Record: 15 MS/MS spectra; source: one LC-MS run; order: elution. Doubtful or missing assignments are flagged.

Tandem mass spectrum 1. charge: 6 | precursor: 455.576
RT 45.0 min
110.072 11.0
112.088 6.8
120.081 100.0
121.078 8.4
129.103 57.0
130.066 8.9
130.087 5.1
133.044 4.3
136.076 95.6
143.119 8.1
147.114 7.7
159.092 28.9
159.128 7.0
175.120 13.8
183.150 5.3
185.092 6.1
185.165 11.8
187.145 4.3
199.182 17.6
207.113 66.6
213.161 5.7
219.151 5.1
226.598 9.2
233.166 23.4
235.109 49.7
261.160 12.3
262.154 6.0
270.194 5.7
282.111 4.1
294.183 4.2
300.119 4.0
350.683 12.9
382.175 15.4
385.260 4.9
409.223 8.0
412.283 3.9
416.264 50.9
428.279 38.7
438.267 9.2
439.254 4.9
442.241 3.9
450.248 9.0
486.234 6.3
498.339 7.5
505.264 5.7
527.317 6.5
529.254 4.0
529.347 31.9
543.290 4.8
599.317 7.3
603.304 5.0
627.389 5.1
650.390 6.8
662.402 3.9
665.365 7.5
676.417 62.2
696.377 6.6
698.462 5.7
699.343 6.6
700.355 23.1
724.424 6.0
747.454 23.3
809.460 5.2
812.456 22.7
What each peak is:
* 175.120 = y1 +R
* 262.154 = y2 +S
* 409.223 = y3 +F
* 603.304 = y5 +GH
* 700.355 = y6 +P
* 350.683 = y6²⁺
* 450.248 = y8²⁺ +AK
* 543.290 = y9²⁺ +W
* 809.460 = b7
* 529.254 = y4-NH3
* 199.182 = a2
* 486.234 = VDRD internal
* 110.072 = Imm-H
* 112.088 = Imm-R-NH3
* 120.081 = Imm-F
* 159.092 = Imm-W
Leading candidate: ILVDRDPIKTSFEEWAKPGHFSR
Estimated confidence: highly likely
Next best: none in contention
Mods: none | Bond coverage: 8 of 22 | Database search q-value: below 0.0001
Probably mixed in: YAFLGALR/2 at m/z 455.76, with b2 235.109, y4 416.264, y5 529.347, y6 676.417, y7 747.454

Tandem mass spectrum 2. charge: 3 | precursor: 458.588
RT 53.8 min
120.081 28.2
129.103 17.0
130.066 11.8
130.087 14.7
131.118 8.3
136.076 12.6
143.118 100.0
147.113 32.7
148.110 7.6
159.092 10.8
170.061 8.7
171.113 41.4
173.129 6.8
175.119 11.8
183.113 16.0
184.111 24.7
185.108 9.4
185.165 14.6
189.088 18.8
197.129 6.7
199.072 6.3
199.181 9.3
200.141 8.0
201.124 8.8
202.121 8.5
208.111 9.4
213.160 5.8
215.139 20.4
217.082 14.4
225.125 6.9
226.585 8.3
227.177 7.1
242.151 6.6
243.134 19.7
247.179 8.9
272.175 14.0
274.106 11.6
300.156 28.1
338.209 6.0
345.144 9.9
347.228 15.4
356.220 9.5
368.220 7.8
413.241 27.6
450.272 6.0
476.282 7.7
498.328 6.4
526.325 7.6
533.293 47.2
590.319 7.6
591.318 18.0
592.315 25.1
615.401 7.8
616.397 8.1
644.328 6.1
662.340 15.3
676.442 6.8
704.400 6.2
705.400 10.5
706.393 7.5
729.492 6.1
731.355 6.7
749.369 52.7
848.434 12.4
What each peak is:
* 147.113 = y1 +K
* 347.228 = y3 +SI
* 533.293 = y5 +GE
* 662.340 = y6 +E
* 749.369 = y7 +S
* 848.434 = y8 +V
* 171.113 = b2 +GL
* 300.156 = b3 +E
* 413.241 = b4 +L
* 526.325 = b5 +L
* 129.103 = y1-H2O
* 130.087 = y1-NH3
* 644.328 = y6-H2O
* 731.355 = y7-H2O
* 143.118 = a2
* 498.328 = a5
* 173.129 = SI-CO internal
* 183.113 = SI-H2O internal
* 185.165 = LV-CO internal
* 189.088 = SE-CO internal
* 199.072 = SE-H2O internal
* 199.181 = LL-CO internal
* 201.124 = SI internal
* 213.160 = LV internal
* 215.139 = LE-CO internal
* 217.082 = SE internal
* 225.125 = LE-H2O internal
* 227.177 = LL internal
* 243.134 = LE internal
* 274.106 = SEG internal
* 338.209 = LEL-H2O internal
* 356.220 = LEL internal
Leading candidate: GLELLVSEGESIK
Estimated confidence: almost certain
Next best: none in contention
Mods: none | Bond coverage: 9 of 12 | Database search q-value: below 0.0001

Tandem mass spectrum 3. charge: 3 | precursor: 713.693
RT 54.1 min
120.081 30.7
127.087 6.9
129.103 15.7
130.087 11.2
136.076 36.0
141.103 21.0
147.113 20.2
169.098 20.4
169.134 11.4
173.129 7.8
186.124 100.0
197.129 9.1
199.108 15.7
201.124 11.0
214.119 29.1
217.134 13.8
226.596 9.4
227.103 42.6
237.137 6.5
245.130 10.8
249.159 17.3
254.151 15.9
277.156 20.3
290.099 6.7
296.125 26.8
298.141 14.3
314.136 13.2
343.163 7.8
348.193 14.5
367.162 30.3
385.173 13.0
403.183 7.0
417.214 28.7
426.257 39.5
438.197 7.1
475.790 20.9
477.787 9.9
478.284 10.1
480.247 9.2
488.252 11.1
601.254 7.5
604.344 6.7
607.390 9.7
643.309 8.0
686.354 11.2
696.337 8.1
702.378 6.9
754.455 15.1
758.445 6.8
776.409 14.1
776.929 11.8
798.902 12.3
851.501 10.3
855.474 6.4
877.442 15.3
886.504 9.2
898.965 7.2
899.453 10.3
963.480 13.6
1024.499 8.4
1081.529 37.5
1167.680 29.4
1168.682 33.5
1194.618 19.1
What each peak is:
* 147.113 = y1 +K
* 604.344 = y5
* 877.442 = y8 +TGD
* 1081.529 = y10 +GF
* 1194.618 = y11 +L
* 798.902 = y15²⁺
* 898.965 = y17²⁺ +SI
* 963.480 = y18²⁺ +E
* 214.119 = b2 +NV
* 343.163 = b3 +E
* 129.103 = y1-H2O
* 130.087 = y1-NH3
* 186.124 = a2
* 290.099 = SSD internal
* 403.183 = ISSD internal
* 120.081 = Imm-F
Leading candidate: NVESISSDILGFTGDEATRK
Estimated confidence: highly likely
Next best: none in contention
Mods: none | Bond coverage: 8 of 19 | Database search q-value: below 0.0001

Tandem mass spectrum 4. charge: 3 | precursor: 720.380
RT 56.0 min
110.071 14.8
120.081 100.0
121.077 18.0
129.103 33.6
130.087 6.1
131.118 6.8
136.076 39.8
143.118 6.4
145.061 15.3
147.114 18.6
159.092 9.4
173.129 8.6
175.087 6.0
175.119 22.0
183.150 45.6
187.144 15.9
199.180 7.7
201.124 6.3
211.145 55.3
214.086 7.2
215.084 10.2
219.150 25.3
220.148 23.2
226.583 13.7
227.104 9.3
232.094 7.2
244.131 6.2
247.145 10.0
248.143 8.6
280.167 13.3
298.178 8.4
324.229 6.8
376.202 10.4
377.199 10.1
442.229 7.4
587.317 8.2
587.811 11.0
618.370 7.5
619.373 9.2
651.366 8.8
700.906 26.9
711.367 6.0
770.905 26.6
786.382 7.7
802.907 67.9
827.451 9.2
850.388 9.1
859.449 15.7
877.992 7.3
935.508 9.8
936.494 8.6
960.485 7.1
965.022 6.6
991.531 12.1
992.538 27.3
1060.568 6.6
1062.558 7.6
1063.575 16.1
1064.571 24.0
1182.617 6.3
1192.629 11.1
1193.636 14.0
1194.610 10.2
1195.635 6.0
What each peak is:
* 147.114 = y1 +K
* 802.907 = y13²⁺
* 859.449 = y14²⁺ +I
* 145.061 = b2 +SG
* 232.094 = b3 +S
* 442.229 = b5 +PL
* 129.103 = y1-H2O
* 130.087 = y1-NH3
* 770.905 = y13-CH4SO²⁺
* 827.451 = y14-CH4SO²⁺
* 214.086 = b3-H2O
* 280.167 = SPL-H2O internal
* 298.178 = SPL internal
* 324.229 = PLI internal
* 120.081 = Imm-F
Leading candidate: SGSPLIPLAEFREPEIM(ox)EK
Estimated confidence: highly likely
Next best: none in contention
Mods: oxidation on M17 | Bond coverage: 5 of 18 | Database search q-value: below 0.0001

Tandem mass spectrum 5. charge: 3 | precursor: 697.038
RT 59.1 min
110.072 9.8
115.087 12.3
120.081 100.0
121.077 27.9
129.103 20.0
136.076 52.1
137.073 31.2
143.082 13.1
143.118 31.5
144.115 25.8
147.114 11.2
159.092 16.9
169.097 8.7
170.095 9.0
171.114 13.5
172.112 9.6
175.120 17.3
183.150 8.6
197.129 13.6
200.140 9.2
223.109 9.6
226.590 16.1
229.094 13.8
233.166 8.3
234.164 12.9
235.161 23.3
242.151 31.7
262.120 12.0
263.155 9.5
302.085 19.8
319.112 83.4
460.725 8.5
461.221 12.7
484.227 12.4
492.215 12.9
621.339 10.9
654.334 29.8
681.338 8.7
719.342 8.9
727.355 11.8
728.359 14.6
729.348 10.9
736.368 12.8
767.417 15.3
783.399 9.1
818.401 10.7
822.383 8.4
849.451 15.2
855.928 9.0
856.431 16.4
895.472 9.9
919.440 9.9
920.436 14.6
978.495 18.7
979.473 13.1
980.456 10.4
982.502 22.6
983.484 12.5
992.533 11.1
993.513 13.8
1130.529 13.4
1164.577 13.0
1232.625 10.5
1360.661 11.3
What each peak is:
* 175.120 = y1 +R
* 484.227 = y4 +GHD
* 654.334 = y6 +GL
* 767.417 = y7 +I
* 895.472 = y8 +Q
* 982.502 = y9 +S
* 1360.661 = y13
* 143.082 = b2 +AA
* 242.151 = b3 +V
* 115.087 = a2
* 110.072 = Imm-H
* 120.081 = Imm-F
* 136.076 = Imm-Y
Leading candidate: AAVLFNLGASYSQIGLGHDR
Estimated confidence: almost certain
Next best: none in contention
Mods: none | Bond coverage: 9 of 19 | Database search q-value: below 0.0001

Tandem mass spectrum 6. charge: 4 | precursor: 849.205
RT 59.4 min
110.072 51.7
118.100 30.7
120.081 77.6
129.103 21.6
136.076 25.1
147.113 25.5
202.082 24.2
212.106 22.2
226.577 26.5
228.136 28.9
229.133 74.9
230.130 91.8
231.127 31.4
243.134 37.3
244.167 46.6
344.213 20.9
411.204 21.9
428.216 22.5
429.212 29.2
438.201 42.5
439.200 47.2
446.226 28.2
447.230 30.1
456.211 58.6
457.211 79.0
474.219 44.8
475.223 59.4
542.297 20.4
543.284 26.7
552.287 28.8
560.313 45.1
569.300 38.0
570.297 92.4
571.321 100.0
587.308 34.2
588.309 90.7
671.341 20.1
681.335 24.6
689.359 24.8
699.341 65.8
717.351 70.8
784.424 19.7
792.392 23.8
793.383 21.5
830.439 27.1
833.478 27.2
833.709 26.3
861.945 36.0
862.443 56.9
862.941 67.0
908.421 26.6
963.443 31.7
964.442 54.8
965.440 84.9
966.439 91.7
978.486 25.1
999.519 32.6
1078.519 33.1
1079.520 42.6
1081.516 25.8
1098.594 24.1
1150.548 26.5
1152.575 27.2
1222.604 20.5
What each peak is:
* 147.113 = y1 +K
* 244.167 = y2 +P
* 978.486 = y9
* 243.134 = b4²⁺
* 429.212 = b7²⁺ +M(ox)KP
* 671.341 = b12²⁺
* 129.103 = y1-H2O
* 110.072 = Imm-H
* 120.081 = Imm-F
Leading candidate: IFSHM(ox)KPNSILGLSHGFLLGHLQSSGLDFPK
Estimated confidence: about even
Next best: none in contention

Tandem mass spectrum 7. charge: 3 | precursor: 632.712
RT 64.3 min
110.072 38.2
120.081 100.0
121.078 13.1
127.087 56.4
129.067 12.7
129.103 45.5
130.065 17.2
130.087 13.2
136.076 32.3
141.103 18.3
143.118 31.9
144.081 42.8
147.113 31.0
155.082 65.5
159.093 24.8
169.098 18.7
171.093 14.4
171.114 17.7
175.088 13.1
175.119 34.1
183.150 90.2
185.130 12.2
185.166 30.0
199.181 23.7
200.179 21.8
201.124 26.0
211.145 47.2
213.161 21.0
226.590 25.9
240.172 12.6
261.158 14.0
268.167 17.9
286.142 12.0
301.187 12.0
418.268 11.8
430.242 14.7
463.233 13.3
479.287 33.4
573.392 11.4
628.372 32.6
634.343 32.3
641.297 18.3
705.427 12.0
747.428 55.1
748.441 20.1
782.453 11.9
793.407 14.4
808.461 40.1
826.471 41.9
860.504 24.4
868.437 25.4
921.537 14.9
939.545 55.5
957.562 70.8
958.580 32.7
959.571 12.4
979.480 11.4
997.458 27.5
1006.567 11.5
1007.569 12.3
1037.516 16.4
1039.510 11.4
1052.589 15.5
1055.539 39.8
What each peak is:
* 147.113 = y1 +K
* 418.268 = y4 +SAL
* 634.343 = y6 +TD
* 747.428 = y7 +L
* 860.504 = y8 +L
* 957.562 = y9 +P
* 479.287 = y9²⁺
* 628.372 = b6
* 826.471 = b8 +PT
* 939.545 = b9 +L
* 129.103 = y1-H2O
* 130.087 = y1-NH3
* 201.124 = y4-NH3²⁺
* 169.098 = b2-NH3
* 141.103 = b3-H2O²⁺
* 808.461 = b8-H2O
* 921.537 = b9-H2O
Leading candidate: KGLLTDPTLPLLTDSALK
Estimated confidence: highly likely
Next best: none in contention
Mods: none | Bond coverage: 8 of 17 | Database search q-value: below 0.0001

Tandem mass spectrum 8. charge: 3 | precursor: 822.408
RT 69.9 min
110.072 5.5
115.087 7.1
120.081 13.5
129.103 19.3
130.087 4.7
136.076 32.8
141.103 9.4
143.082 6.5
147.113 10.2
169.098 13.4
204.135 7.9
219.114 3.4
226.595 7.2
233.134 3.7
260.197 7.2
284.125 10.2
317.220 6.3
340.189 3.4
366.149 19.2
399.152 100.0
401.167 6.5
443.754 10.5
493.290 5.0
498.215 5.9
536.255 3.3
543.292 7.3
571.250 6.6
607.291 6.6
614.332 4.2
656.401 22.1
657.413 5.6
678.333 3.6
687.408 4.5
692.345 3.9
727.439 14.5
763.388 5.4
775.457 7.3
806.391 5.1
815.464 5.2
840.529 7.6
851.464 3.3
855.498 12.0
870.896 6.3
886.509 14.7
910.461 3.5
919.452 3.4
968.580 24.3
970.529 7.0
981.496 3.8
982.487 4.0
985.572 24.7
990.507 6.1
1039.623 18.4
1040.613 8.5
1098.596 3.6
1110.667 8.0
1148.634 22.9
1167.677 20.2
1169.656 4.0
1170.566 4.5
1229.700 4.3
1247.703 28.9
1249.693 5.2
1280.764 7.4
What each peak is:
* 147.113 = y1 +K
* 260.197 = y2 +L
* 692.345 = y6
* 763.388 = y7 +A
* 910.461 = y8 +F
* 981.496 = y9 +A
* 143.082 = b2 +AA
* 401.167 = b4 +EE
* 678.333 = b13²⁺
* 129.103 = y1-H2O
* 130.087 = y1-NH3
* 115.087 = a2
* 120.081 = Imm-F
Leading candidate: AAEESPSDVKEIVEAFASTEDLK
Estimated confidence: highly likely
Next best: none in contention
Mods: none | Bond coverage: 9 of 22 | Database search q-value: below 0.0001

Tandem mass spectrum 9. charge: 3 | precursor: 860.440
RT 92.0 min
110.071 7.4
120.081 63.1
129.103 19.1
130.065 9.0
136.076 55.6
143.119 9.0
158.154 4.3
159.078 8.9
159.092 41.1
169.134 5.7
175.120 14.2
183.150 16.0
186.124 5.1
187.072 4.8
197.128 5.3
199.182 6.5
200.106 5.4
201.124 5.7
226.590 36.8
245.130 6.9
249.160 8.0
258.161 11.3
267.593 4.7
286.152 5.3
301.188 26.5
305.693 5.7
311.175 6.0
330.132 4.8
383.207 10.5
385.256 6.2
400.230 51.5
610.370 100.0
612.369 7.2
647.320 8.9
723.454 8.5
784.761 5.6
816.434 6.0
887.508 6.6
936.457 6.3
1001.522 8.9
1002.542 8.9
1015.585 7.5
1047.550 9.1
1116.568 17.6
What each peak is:
* 175.120 = y1 +R
* 400.230 = y3 +PQ
* 610.370 = y5 +PI
* 305.693 = y5²⁺
* 723.454 = y6 +I
* 1001.522 = y8 +DY
* 1116.568 = y9 +D
* 286.152 = b2 +WV
* 1047.550 = b8
* 647.320 = b10²⁺ +MD
* 383.207 = y3-NH3
* 258.161 = a2
* 159.078 = DA-CO internal
* 187.072 = DA internal
* 330.132 = VDD internal
* 136.076 = Imm-Y
* 159.092 = Imm-W
Leading candidate: WVDKIYELMDAVDDYIPIPQR
Estimated confidence: highly likely
Next best: none in contention
Mods: none | Bond coverage: 9 of 20 | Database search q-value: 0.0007

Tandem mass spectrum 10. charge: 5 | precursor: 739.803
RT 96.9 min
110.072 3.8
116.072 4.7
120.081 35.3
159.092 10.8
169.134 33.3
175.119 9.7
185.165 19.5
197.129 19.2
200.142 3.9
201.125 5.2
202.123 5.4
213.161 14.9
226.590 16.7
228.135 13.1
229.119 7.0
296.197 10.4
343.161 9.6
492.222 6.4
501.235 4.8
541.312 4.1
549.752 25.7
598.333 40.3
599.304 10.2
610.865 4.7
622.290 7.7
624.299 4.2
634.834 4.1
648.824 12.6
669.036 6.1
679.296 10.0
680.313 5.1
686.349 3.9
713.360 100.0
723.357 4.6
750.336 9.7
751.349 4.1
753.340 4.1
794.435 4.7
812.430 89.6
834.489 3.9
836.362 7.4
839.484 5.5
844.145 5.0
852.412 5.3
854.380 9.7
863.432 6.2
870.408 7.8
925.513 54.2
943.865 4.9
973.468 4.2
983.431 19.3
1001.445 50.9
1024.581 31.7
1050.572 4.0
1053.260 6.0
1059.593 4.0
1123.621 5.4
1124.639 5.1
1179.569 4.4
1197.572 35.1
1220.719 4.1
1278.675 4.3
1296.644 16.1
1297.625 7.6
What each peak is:
* 175.119 = y1 +R
* 679.296 = y5
* 750.336 = y6 +A
* 228.135 = b3 +GGL
* 343.161 = b4 +D
* 794.435 = y14-NH3²⁺
* 200.142 = a3
* 110.072 = Imm-H
* 120.081 = Imm-F
* 159.092 = Imm-W
Leading candidate: GGLDPVTGGLWLTDIAHHHLAIAILFLIAGHM(ox)YR
Estimated confidence: about even
Next best: none in contention

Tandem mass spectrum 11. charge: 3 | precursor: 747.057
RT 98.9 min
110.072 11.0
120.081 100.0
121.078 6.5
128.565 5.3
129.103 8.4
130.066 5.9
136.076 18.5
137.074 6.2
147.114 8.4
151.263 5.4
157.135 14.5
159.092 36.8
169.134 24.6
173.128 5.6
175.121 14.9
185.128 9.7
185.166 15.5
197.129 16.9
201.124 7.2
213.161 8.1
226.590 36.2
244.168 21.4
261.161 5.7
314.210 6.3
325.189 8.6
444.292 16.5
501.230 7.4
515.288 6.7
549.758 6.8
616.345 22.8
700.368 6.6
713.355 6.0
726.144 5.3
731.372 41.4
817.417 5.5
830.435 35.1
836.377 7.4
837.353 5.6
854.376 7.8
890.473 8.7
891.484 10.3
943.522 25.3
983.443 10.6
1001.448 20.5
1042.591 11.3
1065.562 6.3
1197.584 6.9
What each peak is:
* 175.121 = y1 +R
* 444.292 = y4 +GIV
* 616.345 = y6 +GD
* 731.372 = y7 +D
* 830.435 = y8 +V
* 943.522 = y9 +L
* 1042.591 = y10 +V
* 854.376 = b7
* 1001.448 = b8 +F
* 1197.584 = b10 +PV
* 713.355 = y7-H2O
* 836.377 = b7-H2O
* 983.443 = b8-H2O
* 169.134 = PV-CO internal
* 185.166 = VL-CO internal
* 197.129 = PV internal
* 213.161 = VL internal
* 120.081 = Imm-F
Leading candidate: MPTFFETFPVVLVDGDGIVR
Estimated confidence: highly likely
Next best: none in contention
Mods: none | Bond coverage: 9 of 19 | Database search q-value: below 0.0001

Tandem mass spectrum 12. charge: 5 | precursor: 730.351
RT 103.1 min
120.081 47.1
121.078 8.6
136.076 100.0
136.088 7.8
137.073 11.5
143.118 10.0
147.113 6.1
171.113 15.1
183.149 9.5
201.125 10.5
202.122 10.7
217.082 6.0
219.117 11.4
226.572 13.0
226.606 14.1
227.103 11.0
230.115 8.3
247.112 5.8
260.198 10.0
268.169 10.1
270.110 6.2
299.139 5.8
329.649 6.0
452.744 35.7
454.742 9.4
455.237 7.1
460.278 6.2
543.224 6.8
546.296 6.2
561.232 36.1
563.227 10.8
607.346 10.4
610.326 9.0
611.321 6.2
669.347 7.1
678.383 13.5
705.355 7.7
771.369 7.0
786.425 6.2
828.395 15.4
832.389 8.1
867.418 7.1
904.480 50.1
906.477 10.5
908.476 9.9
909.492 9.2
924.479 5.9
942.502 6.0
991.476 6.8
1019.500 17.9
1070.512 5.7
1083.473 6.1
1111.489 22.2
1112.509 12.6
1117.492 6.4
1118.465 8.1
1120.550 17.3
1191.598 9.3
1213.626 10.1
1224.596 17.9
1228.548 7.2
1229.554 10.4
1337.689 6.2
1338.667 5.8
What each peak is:
* 147.113 = y1 +K
* 260.198 = y2 +L
* 460.278 = y4 +AE
* 607.346 = y5 +F
* 678.383 = y6 +A
* 904.480 = y8 +PE
* 452.744 = y8²⁺
* 1019.500 = y9 +D
* 1120.550 = y10 +T
* 1191.598 = y11 +A
* 786.425 = y15²⁺
* 171.113 = b2 +VA
* 610.326 = b7
* 908.476 = y17-H2O²⁺
* 143.118 = a2
* 217.082 = ES internal
* 227.103 = PE internal
* 268.169 = GPL internal
* 270.110 = DGP internal
* 561.232 = PGGSFD internal
* 120.081 = Imm-F
* 136.076 = Imm-Y
Leading candidate: VAGDGPLGESEDLLYPGGSFDPLGLATDPEAFAELK
Estimated confidence: highly likely
Next best: none in contention
Mods: none | Bond coverage: 12 of 35 | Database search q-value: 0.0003

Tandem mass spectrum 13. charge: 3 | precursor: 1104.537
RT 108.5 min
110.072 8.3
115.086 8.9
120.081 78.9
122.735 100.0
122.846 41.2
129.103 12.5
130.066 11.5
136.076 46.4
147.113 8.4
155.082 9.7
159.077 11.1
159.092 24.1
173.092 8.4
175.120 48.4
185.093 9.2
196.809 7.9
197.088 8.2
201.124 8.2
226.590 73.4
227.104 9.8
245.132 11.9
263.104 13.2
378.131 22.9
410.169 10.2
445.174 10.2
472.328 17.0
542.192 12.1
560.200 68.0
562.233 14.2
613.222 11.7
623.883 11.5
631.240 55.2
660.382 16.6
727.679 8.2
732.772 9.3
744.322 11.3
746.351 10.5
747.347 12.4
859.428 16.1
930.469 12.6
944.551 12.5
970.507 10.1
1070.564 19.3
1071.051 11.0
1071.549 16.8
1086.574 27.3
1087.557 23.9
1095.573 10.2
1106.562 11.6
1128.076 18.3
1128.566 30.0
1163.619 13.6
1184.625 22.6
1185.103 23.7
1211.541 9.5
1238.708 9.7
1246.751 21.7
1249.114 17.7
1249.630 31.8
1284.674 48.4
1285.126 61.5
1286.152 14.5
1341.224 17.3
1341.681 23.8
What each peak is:
* 175.120 = y1 +R
* 660.382 = y5
* 970.507 = y16²⁺
* 1070.564 = y18²⁺ +SL
* 1128.076 = y19²⁺ +D
* 1184.625 = y20²⁺ +L
* 1249.114 = y21²⁺ +E
* 1284.674 = y22²⁺ +A
* 445.174 = b4
* 560.200 = b5 +D
* 631.240 = b6 +A
* 744.322 = b7 +I
* 542.192 = b5-H2O
* 613.222 = b6-H2O
* 155.082 = a2
* 378.131 = FDD internal
* 120.081 = Imm-F
* 136.076 = Imm-Y
Leading candidate: (pyro)-QAFDDAIAELDSLNEESYKDSTLIMQLLR
Estimated confidence: highly likely
Next best: none in contention
Mods: cyclisation to pyroglutamate on the N-terminus | Bond coverage: 11 of 28 | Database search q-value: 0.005

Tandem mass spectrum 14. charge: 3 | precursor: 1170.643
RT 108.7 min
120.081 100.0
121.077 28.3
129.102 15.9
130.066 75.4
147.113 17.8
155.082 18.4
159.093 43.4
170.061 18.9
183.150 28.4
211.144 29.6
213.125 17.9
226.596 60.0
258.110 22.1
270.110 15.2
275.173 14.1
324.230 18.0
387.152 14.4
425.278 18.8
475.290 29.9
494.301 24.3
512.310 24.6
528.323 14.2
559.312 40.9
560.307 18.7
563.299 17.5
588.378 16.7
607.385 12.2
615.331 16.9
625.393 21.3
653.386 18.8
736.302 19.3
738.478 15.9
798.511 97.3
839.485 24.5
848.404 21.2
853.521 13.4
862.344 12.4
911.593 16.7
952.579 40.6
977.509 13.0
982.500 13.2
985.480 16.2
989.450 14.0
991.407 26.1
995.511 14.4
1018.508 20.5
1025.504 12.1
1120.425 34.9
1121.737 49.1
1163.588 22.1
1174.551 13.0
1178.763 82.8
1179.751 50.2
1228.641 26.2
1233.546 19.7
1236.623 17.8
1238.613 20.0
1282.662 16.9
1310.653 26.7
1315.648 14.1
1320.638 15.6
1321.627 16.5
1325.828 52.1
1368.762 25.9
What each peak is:
* 147.113 = y1 +K
* 275.173 = y2 +Q
* 475.290 = y4 +TV
* 588.378 = y5 +I
* 798.511 = y7 +PI
* 911.593 = y8 +L
* 1121.737 = y10 +PL
* 1178.763 = y11 +G
* 1325.828 = y12 +F
* 512.310 = b5
* 625.393 = b6 +L
* 738.478 = b7 +L
* 952.579 = b9 +DV
* 129.102 = y1-H2O
* 494.301 = b5-H2O
* 607.385 = b6-H2O
* 324.230 = PLL internal
* 387.152 = QEE internal
* 425.278 = PTIL internal
* 653.386 = PTILLD internal
* 120.081 = Imm-F
Leading candidate: ISPTILLDVPEASSMMQEEIFGPLLPIITVQK
Estimated confidence: highly likely
Next best: none in contention
Mods: none | Bond coverage: 13 of 31 | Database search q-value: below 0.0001

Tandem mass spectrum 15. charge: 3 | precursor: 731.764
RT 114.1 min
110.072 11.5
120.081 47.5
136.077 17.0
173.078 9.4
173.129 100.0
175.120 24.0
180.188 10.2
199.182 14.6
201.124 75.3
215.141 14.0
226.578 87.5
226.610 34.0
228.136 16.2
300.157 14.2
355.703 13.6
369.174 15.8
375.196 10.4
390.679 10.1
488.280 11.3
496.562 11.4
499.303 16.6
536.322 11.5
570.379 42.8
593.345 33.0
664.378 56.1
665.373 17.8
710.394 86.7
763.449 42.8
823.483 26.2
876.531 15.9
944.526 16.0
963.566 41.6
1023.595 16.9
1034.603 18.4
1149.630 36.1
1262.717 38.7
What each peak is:
* 175.120 = y1 +R
* 499.303 = y4 +PIN
* 710.394 = y6 +PN
* 355.703 = y6²⁺
* 823.483 = y7 +I
* 1023.595 = y9 +SI
* 228.136 = b2 +IN
* 375.196 = b3 +F
* 488.280 = b4 +I
* 944.526 = b8
* 120.081 = Imm-F
Leading candidate: INFIDIIDLISIIPNPINR
Estimated confidence: almost certain
Next best: none in contention
Mods: none | Bond coverage: 9 of 18 | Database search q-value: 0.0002
Probably mixed in: TVIDASLVAGFTIR/2 at m/z 731.92, with b2 201.124, y4 536.322, y5 593.345, y6 664.378, y7 763.449, y8 876.531, y9 963.566, y10 1034.603, y11 1149.630, y12 1262.717

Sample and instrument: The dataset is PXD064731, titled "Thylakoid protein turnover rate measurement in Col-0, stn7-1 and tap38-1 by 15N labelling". Sample species: Arabidopsis thaliana. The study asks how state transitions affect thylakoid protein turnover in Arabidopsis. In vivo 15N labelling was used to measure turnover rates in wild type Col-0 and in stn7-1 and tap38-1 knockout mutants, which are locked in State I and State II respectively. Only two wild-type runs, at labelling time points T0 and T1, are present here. The sample: strain: Col-0; genotype: wild type; treatment: 15N metabolic labelling. The digestion used trypsin. Precursors were fragmented using HCD; instrument: Orbitrap Exploris 240.